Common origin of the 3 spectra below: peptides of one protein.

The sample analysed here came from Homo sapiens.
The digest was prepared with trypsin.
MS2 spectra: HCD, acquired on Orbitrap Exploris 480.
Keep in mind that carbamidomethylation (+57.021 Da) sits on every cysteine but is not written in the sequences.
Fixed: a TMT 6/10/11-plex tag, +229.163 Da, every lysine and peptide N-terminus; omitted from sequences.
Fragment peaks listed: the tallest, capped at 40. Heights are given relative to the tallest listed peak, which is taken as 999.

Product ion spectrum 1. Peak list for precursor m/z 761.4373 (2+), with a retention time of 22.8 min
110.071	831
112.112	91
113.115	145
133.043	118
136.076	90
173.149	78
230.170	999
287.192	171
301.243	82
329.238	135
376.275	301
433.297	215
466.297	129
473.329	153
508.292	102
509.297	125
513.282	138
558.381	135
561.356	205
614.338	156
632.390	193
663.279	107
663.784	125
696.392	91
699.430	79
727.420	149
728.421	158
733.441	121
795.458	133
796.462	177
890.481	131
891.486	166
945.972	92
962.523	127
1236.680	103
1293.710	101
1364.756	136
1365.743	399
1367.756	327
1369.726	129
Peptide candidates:
#1 GPETLYAGQK - high, 99%
What each peak is:
110.071	831	?
112.112	91	?
113.115	145	?
133.043	118	?
136.076	90	imm(Y)
173.149	78	?
230.170	999	cleaved tag
287.192	171	b1
301.243	82	?
329.238	135	?
376.275	301	y1
433.297	215	?
466.297	129	?
473.329	153	?
508.292	102	?
509.297	125	?
513.282	138	b3
558.381	135	?
561.356	205	y3
614.338	156	b4
632.390	193	y4
663.279	107	?
663.784	125	?
696.392	91	?
699.430	79	?
727.420	149	b5
728.421	158	?
733.441	121	?
795.458	133	y5
796.462	177	?
890.481	131	b6
891.486	166	?
945.972	92	?
962.523	127	?
1236.680	103	?
1293.710	101	?
1364.756	136	?
1365.743	399	?
1367.756	327	?
1369.726	129	?

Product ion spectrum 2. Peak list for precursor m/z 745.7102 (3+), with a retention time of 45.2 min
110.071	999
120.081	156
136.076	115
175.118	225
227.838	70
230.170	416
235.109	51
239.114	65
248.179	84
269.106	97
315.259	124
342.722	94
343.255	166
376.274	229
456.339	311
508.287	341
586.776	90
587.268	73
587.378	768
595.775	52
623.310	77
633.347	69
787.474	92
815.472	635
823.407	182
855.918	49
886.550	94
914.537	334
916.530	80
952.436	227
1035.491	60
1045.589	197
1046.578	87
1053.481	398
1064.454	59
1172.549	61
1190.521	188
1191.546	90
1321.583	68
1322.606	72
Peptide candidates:
#1 IIMPMVMHTEAEDVSFR - high, 99%
What each peak is:
110.071	999	imm(H)
120.081	156	imm(F)
136.076	115	?
175.118	225	y1
227.838	70	?
230.170	416	cleaved tag
235.109	51	internal SF
239.114	65	internal HT
248.179	84	?
269.106	97	internal MH
315.259	124	a1
342.722	94	?
343.255	166	b1
376.274	229	?
456.339	311	b2
508.287	341	y4
586.776	90	y10-H2O²⁺
587.268	73	y10-NH3²⁺
587.378	768	b3
595.775	52	y10²⁺
623.310	77	y5
633.347	69	b9-H2O²⁺
787.474	92	a5
815.472	635	b5
823.407	182	?
855.918	49	?
886.550	94	a6
914.537	334	b6
916.530	80	?
952.436	227	y8
1035.491	60	?
1045.589	197	b7
1046.578	87	?
1053.481	398	y9
1064.454	59	?
1172.549	61	?
1190.521	188	?
1191.546	90	?
1321.583	68	y11
1322.606	72	?

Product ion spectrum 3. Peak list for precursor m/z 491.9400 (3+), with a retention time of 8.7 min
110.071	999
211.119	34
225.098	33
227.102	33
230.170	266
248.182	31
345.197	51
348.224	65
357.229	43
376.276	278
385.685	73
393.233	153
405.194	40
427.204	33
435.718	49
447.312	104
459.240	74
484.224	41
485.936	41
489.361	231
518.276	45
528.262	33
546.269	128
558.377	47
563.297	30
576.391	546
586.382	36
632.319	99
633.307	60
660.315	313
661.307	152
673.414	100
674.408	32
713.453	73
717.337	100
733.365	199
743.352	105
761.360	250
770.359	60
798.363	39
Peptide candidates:
#1 DNSNTHSLK - high, 99%
What each peak is:
110.071	999	imm(H)
211.119	34	?
225.098	33	internal HS
227.102	33	?
230.170	266	cleaved tag
248.182	31	?
345.197	51	b1
348.224	65	y4-H2O²⁺
357.229	43	y4²⁺
376.276	278	y1
385.685	73	?
393.233	153	?
405.194	40	?
427.204	33	?
435.718	49	?
447.312	104	?
459.240	74	b2
484.224	41	b7-H2O²⁺
485.936	41	precursor-H2O³⁺
489.361	231	y2
518.276	45	a3
528.262	33	b3-H2O
546.269	128	b3
558.377	47	y3-H2O
563.297	30	?
576.391	546	y3
586.382	36	?
632.319	99	a4
633.307	60	?
660.315	313	b4
661.307	152	?
673.414	100	?
674.408	32	?
713.453	73	y4
717.337	100	?
733.365	199	a5
743.352	105	b5-H2O
761.360	250	b5
770.359	60	?
798.363	39	?

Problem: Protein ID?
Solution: Neurexin-3 (NRXN3, Q9Y4C0).